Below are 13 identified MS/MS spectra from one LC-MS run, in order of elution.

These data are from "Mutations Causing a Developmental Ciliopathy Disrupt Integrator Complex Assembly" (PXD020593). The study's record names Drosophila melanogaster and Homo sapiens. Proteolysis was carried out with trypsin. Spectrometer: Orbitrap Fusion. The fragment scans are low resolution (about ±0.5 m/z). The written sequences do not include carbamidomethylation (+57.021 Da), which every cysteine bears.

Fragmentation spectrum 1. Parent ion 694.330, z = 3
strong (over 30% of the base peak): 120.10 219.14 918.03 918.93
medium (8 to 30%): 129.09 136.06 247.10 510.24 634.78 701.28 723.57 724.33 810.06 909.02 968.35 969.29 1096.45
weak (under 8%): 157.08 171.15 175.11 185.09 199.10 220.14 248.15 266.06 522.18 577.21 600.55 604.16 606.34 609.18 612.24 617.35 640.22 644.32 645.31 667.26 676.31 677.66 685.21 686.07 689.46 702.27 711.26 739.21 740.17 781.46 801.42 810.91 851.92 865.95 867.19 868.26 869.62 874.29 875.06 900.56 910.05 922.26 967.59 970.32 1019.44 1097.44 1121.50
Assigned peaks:
| m/z | ion |
|---|---|
| 522.18 | y4 |
| 968.35 | y8 |
| 1096.45 | y9 |
| 724.33 | y13++ |
| 781.46 | y14++ |
| 810.06 | y15++ |
| 874.29 | y16++ |
| 918.03 | y17++ |
| 247.10 | b2 |
| 909.02 | y17-H2O++ |
| 219.14 | a2 |
| 120.10 | immonium F |
| 969.29 | y8 13C |
| 1097.44 | y9 13C |
Candidates:
* FVSEGDGGHVKPTTFTMRD: 99%

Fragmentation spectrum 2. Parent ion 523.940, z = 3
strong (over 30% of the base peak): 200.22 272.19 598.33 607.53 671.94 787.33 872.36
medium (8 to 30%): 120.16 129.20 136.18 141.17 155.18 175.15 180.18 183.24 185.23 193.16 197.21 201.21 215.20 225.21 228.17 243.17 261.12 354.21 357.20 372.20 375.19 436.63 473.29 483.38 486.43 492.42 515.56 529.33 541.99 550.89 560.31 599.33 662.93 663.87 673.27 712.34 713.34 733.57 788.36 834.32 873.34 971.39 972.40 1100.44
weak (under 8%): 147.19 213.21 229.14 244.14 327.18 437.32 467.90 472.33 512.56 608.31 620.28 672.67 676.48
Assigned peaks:
| m/z | ion |
|---|---|
| 175.15 | y1 |
| 272.19 | y2 |
| 598.33 | y5 |
| 712.34 | y6 |
| 872.36 | y7 |
| 436.63 | y7++ |
| 971.39 | y8 |
| 486.43 | y8++ |
| 1100.44 | y9 |
| 550.89 | y9++ |
| 607.53 | y10++ |
| 671.94 | y11++ |
| 228.17 | b2 |
| 357.20 | b3 |
| 200.22 | a2 |
| 713.34 | y6 13C |
| 873.34 | y7 13C |
Candidates:
* NIELEVCNPTKPR: 99%

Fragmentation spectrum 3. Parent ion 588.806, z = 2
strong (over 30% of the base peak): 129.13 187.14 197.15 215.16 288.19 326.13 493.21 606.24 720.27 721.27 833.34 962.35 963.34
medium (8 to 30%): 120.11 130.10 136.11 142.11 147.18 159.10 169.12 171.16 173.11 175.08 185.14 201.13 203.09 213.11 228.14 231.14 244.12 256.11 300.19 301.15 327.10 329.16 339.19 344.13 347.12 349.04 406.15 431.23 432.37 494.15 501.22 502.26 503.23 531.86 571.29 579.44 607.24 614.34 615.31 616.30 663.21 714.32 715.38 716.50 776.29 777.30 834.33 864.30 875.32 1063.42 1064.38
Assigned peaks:
| m/z | ion |
|---|---|
| 175.08 | y1 |
| 406.15 | y3 |
| 493.21 | y4 |
| 606.24 | y5 |
| 720.27 | y6 |
| 833.34 | y7 |
| 962.35 | y8 |
| 1063.42 | y9 |
| 215.16 | b2 |
| 344.13 | b3 |
| 571.29 | b5 |
| 197.15 | b2-H2O |
| 326.13 | b3-H2O |
| 187.14 | a2 |
| 494.15 | y4 13C |
| 607.24 | y5 13C |
| 721.27 | y6 13C |
| 834.33 | y7 13C |
| 963.34 | y8 13C |
| 1064.38 | y9 13C |
Candidates:
* LTELNLSACR: 99%

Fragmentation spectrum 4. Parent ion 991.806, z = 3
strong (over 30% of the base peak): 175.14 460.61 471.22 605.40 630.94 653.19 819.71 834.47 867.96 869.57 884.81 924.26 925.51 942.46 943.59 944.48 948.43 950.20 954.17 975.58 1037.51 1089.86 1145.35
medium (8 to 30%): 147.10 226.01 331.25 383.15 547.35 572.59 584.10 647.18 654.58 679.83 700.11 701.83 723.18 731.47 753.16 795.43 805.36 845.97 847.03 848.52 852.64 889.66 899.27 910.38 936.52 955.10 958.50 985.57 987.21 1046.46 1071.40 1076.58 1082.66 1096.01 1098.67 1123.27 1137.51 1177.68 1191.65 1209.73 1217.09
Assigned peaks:
| m/z | ion |
|---|---|
| 175.14 | y1 |
| 547.35 | y4 |
| 805.36 | y6 |
| 975.58 | y19++ |
| 1089.86 | y22++ |
| 383.15 | b4 |
| 795.43 | b8 |
| 1209.73 | b13 |
| 834.47 | b19++ |
| 1191.65 | b13-H2O |
| 889.66 | b21-H2O++ |
| 954.17 | b22-H2O++ or y29+++ |
Candidates:
* LPTAVANQTAGNAMGAAGAAGEEDEEPKFR: 85%

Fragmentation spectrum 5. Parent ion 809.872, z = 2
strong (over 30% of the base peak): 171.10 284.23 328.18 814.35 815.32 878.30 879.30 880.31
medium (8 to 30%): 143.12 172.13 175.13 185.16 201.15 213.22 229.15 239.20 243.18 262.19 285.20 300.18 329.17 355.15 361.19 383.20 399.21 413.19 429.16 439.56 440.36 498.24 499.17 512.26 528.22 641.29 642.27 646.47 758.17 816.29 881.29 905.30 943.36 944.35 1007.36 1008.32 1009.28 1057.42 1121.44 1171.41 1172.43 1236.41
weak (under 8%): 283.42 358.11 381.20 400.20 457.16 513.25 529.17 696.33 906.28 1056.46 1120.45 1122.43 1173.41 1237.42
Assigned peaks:
| m/z | ion |
|---|---|
| 175.13 | y1 |
| 262.19 | y2 |
| 758.17 | y6 |
| 905.30 | y7 |
| 646.47 | y11++ |
| 229.15 | b2 |
| 328.18 | b3 |
| 696.33 | b7-H2O |
| 201.15 | a2 |
| 300.18 | a3 |
| 906.28 | y7 13C |
Candidates:
* DLVSGELFHEDDSR: 90%

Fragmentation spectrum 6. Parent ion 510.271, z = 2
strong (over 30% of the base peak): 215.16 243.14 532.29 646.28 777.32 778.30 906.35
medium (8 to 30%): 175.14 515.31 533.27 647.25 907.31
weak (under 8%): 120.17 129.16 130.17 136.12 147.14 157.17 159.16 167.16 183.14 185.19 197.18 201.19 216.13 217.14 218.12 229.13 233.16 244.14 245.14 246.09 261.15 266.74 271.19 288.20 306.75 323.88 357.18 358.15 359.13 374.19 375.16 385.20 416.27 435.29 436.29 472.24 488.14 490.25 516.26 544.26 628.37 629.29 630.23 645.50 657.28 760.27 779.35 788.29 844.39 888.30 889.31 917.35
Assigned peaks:
| m/z | ion |
|---|---|
| 175.14 | y1 |
| 288.20 | y2 |
| 435.29 | y3 |
| 532.29 | y4 |
| 646.28 | y5 |
| 777.32 | y6 |
| 906.35 | y7 |
| 243.14 | b2 |
| 374.19 | b3 |
| 488.14 | b4 |
| 157.17 | y1-H2O |
| 271.19 | y2-NH3 |
| 515.31 | y4-NH3 |
| 629.29 | y5-NH3 |
| 215.16 | a2 |
| 120.17 | immonium F |
| 516.26 | y4-NH3 13C |
| 533.27 | y4 13C |
| 630.23 | y5-NH3 13C |
| 647.25 | y5 13C |
| 778.30 | y6 13C |
| 907.31 | y7 13C |
Candidates:
* IEMNPFLR: 99%

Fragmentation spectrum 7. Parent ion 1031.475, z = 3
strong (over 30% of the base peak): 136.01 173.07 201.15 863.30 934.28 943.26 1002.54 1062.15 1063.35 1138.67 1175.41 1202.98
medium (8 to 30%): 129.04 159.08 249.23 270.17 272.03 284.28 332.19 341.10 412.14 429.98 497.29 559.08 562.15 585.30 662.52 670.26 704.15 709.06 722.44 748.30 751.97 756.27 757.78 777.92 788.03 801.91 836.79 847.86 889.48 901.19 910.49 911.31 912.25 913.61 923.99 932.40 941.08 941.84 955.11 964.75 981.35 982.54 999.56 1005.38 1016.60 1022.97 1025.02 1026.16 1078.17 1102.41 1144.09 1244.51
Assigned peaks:
| m/z | ion |
|---|---|
| 562.15 | y5 |
| 748.30 | y7 |
| 863.30 | y8 |
| 934.28 | y9 |
| 1005.38 | y10 |
| 1175.41 | y12 |
| 777.92 | y15++ |
| 941.84 | y18++ |
| 999.56 | y19++ |
| 1138.67 | y21++ |
| 1202.98 | y22++ |
| 1002.54 | y28+++ |
| 201.15 | b2 |
| 272.03 | b3 |
| 429.98 | b5 |
| 559.08 | b6 |
| 889.48 | y17-H2O++ |
| 412.14 | b5-H2O |
| 173.07 | a2 |
| 136.01 | immonium Y |
Candidates:
* SLAGTEEEYDDSQIYSELGAADSVESAKK: 99%

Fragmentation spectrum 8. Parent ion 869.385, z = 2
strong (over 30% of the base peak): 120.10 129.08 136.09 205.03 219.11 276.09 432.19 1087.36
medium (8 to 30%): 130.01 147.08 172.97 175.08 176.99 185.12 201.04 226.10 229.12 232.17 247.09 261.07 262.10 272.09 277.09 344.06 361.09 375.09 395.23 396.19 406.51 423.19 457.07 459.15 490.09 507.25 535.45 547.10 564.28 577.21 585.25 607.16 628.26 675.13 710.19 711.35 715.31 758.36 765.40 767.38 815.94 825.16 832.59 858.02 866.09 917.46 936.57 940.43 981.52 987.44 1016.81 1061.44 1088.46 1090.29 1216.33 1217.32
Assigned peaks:
| m/z | ion |
|---|---|
| 147.08 | y1 |
| 262.10 | y2 |
| 361.09 | y3 |
| 432.19 | y4 |
| 547.10 | y5 |
| 710.19 | y6 |
| 940.43 | y8 |
| 1087.36 | y9 |
| 1216.33 | y10 |
| 767.38 | y13++ |
| 205.03 | b2 |
| 276.09 | b3 |
| 423.19 | b4 |
| 129.08 | y1-H2O |
| 176.99 | a2 |
| 395.23 | a4 |
| 120.10 | immonium F |
| 136.09 | immonium Y |
| 1088.46 | y9 13C |
| 1217.32 | y10 13C |
Candidates:
* GFAFVEFDDYDAVDK: 99%

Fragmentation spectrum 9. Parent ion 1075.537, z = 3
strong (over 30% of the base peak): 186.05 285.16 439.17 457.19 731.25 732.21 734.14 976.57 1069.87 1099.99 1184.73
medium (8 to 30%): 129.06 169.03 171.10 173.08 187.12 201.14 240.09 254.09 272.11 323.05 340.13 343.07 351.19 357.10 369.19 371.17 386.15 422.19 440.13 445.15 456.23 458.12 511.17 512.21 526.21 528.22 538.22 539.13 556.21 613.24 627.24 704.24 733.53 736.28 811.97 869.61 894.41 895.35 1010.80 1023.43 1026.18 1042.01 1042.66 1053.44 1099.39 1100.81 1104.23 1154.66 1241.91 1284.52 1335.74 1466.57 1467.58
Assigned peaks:
| m/z | ion |
|---|---|
| 731.25 | y6 |
| 894.41 | y7 |
| 1466.57 | y12 |
| 734.14 | y12++ |
| 811.97 | y14++ |
| 869.61 | y15++ |
| 613.24 | y16+++ |
| 976.57 | y17++ |
| 1026.18 | y18++ |
| 1099.99 | y19++ |
| 1184.73 | y21++ |
| 186.05 | b2 |
| 285.16 | b3 |
| 386.15 | b4 |
| 457.19 | b5 |
| 556.21 | b6 |
| 627.24 | b7 |
| 371.17 | y3-NH3 |
| 169.03 | b2-NH3 |
| 369.19 | b4-NH3 |
| 439.17 | b5-H2O |
| 538.22 | b6-H2O |
| 1069.87 | parent-H2O+++ |
| 732.21 | y6 13C |
| 895.35 | y7 13C |
| 1467.58 | y12 13C |
Candidates:
* GQVTAVADDGIFVDVDGVPESMKYPFVNVR: 99%

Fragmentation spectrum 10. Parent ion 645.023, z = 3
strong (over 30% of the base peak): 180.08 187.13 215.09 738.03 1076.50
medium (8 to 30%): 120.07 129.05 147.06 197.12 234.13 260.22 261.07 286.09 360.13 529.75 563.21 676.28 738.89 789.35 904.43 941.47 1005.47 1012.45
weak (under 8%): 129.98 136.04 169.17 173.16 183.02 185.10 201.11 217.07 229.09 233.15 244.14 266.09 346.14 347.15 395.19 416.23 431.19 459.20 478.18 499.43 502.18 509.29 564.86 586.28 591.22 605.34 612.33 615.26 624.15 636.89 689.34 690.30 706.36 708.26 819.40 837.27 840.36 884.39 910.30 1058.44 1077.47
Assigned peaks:
| m/z | ion |
|---|---|
| 147.06 | y1 |
| 234.13 | y2 |
| 347.15 | y3 |
| 478.18 | y4 |
| 591.22 | y5 |
| 819.40 | y7 |
| 738.03 | y13++ |
| 261.07 | b2 |
| 360.13 | b3 |
| 459.20 | b4 |
| 129.05 | y1-H2O |
| 217.07 | y2-NH3 |
| 233.15 | a2 |
| 120.07 | immonium F |
Candidates:
* IM[+15.9949]VVPPAKDFIDIMLSK: 99%

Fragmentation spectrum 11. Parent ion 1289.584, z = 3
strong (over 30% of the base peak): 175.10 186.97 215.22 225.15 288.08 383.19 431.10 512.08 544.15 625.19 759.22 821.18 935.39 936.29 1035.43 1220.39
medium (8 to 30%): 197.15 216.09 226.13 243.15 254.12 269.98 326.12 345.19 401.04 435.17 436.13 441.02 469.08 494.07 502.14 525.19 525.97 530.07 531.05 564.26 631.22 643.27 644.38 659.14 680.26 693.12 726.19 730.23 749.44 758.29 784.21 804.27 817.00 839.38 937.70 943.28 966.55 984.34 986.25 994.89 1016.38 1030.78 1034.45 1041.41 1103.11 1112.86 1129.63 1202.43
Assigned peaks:
| m/z | ion |
|---|---|
| 175.10 | y1 |
| 288.08 | y2 |
| 435.17 | y3 |
| 564.26 | y4 |
| 693.12 | y5 |
| 821.18 | y6 |
| 935.39 | y7 |
| 1034.45 | y8 |
| 1220.39 | y10 |
| 839.38 | y14++ |
| 243.15 | b2 |
| 530.07 | b5 |
| 643.27 | b6 |
| 758.29 | b13++ |
| 804.27 | y6-NH3 |
| 1016.38 | y8-H2O |
| 512.08 | b5-H2O |
| 625.19 | b6-H2O |
| 726.19 | b7-H2O |
| 502.14 | a5 |
| 215.22 | a2 or b4++ |
| 1202.43 | y10-H2O or a11 |
| 936.29 | y7 13C |
Candidates:
* ELGETLTDEELREMIDEADLDNDGEVNQEEFLR: 85%

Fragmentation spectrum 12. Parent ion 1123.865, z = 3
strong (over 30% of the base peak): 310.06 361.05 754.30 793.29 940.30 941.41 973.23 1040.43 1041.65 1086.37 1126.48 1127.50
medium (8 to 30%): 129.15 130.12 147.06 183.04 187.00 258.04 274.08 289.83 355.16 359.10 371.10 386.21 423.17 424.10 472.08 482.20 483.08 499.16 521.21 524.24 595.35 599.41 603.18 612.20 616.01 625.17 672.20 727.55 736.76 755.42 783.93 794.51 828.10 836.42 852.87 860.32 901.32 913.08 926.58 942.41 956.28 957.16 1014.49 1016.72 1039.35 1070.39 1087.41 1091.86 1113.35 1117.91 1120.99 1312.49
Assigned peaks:
| m/z | ion |
|---|---|
| 147.06 | y1 |
| 310.06 | y2 |
| 423.17 | y3 |
| 524.24 | y4 |
| 625.17 | y5 |
| 754.30 | y6 |
| 940.30 | y8 |
| 1039.35 | y9 |
| 1126.48 | y10 |
| 1312.49 | y12 |
| 1014.49 | y18++ |
| 472.08 | b4 |
| 616.01 | b6 |
| 860.32 | b8 |
| 973.23 | b9 |
| 1086.37 | b10 |
| 956.28 | b9-NH3 |
| 1113.35 | b20-H2O++ |
| 1117.91 | parent-H2O+++ |
| 755.42 | y6 13C |
| 941.41 | y8 13C |
| 1087.41 | b10 13C |
| 1127.50 | y10 13C |
Candidates:
* LDNESGEDLLQEQLLCEAGESVSVETTLYK: 99%

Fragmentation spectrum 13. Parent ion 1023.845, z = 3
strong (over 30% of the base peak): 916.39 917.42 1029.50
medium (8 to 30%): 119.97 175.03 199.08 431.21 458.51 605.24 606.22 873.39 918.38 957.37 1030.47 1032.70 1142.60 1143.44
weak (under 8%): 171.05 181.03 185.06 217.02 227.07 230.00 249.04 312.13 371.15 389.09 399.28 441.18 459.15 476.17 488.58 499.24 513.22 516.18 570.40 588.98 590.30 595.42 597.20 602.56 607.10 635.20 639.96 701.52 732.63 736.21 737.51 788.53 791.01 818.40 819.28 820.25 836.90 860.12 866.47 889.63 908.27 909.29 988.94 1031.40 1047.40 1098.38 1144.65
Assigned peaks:
| m/z | ion |
|---|---|
| 175.03 | y1 |
| 605.24 | y5 |
| 916.39 | y8 |
| 1029.50 | y9 |
| 1142.60 | y10 |
| 371.15 | b3 |
| 736.21 | b6 |
| 441.18 | b4-NH3 |
| 1047.40 | b10-H2O |
| 119.97 | immonium F |
| 606.22 | y5 13C |
| 917.42 | y8 13C |
| 1030.47 | y9 13C |
| 1143.44 | y10 13C |
Candidates:
* QIESMFGGSQDFVTDDGLIIPTIPAYVR: 90%